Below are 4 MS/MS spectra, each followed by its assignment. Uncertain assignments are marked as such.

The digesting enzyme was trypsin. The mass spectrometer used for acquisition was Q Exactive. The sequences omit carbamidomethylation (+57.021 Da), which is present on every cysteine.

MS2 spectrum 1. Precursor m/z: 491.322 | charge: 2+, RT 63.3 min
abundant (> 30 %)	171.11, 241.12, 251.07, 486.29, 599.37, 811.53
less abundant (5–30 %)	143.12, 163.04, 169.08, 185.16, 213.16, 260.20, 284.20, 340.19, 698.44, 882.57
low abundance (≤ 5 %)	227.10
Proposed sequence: VALVIPELK
Est. probability: 99%
Chemical formula: C47H84N10O12; Monoisotopic mass: 980.6270 Da; Matched intensity: 61%; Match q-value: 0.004; Order not fixed by the main ion series: P6-E7, L8-K9
Explained peaks: y4 = 486.29 | b2 = 171.11 | y7 = 811.53 | y5 = 599.37 | y6 = 698.44 | b3 = 284.20 | a2 = 143.12 | y2 = 260.20 | internal LV-CO = 185.16 | internal LV = 213.16 | internal IPE = 340.19 | y8 = 882.57 | internal PE = 227.10

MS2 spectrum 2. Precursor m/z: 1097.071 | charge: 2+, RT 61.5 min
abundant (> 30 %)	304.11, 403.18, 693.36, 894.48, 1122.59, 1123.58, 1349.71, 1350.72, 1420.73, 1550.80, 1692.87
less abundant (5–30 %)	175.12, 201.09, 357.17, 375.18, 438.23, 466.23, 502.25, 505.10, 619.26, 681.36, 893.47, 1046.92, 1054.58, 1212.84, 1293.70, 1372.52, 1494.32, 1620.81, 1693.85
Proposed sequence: STDVVAAEAGGITQSIGAYQVR
Est. probability: 90%
Chemical formula: C93H153N27O34; Monoisotopic mass: 2192.1073 Da; Matched intensity: 72%; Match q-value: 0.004; Order not fixed by the main ion series: S1-D3, A7-E8, G10-I12, T13-Q14, S15-I16, G17-V21
Explained peaks: y13 iso1 = 1350.72 | y6 = 693.36 | y13 = 1349.71 | b4 = 403.18 | y10 iso1 = 1123.58 | y10 = 1122.59 | b3 = 304.11 | y14 = 1420.73 | y1 = 175.12 | b5 = 502.25 | y16 = 1620.81 | a4 = 375.18 | y8 = 893.47 | internal AE = 201.09

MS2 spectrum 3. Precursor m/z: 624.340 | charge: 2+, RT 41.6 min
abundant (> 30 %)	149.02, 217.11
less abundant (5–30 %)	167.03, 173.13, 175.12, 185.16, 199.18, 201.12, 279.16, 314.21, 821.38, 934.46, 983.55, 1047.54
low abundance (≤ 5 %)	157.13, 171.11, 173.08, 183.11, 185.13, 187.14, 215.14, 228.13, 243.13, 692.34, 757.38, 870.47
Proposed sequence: TVLIQ[Deamidated]EM[Oxidation]IQR
Est. probability: 98%
Chemical formula: C53H94N14O18S; Monoisotopic mass: 1246.6591 Da; Matched intensity: 32%; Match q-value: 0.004; Order not fixed by the main ion series: T1-V2, E6-Q9
Explained peaks: b2 = 201.12 | a2 = 173.13 | y6 = 821.38 | y8 = 1047.54 | y1 = 175.12 | y7 = 934.46 | b3 = 314.21 | y8-CH4SO = 983.55 | y5 = 692.34 | y7-CH4SO = 870.47 | y6-CH4SO = 757.38 | b2-H2O = 183.11

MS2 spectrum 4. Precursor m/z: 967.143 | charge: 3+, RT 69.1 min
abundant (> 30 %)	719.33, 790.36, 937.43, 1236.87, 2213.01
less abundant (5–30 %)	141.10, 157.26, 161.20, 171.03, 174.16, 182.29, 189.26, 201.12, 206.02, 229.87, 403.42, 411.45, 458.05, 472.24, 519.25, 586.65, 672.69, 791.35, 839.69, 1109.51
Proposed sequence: AITDLAEGVYDGLTLGAEATFAAEGTEGR selected as M+1
Est. probability: 60%
Explained peaks: y8 = 790.36 | y9 = 937.43 | y7 = 719.33 | y11 = 1109.51 | y5 = 519.25